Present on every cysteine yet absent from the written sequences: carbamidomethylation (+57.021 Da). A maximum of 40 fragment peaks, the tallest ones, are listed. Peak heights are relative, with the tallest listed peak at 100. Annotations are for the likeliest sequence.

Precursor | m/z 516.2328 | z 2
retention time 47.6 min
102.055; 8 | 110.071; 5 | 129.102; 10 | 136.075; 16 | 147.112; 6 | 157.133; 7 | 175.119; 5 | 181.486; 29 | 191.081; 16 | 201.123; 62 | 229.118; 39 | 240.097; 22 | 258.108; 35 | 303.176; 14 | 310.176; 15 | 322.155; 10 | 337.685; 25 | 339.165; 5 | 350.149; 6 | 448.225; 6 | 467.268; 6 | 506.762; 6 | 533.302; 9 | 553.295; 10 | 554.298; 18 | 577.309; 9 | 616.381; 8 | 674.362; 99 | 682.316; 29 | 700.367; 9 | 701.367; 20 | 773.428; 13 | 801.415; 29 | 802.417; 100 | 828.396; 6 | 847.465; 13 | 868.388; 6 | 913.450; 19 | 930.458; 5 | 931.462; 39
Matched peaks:
136.075,imm Y
175.119,y1
303.176,y2
322.155,a2
350.149,b2
682.316,y5
868.388,y6
Call: YWYTDQR, tentative, 50%
Observed mass: 1030.451 Da

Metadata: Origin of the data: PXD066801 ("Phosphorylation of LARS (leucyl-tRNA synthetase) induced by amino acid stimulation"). The sample under study is from Homo sapiens. Recorded for this sample: strain: HEK293T; material: cells; genotype: overexpression of FLAG-tagged LARS; extract: anti-FLAG affinity purification, in-gel digest of LARS band. Proteins were digested with trypsin. Recorded on Orbitrap Eclipse.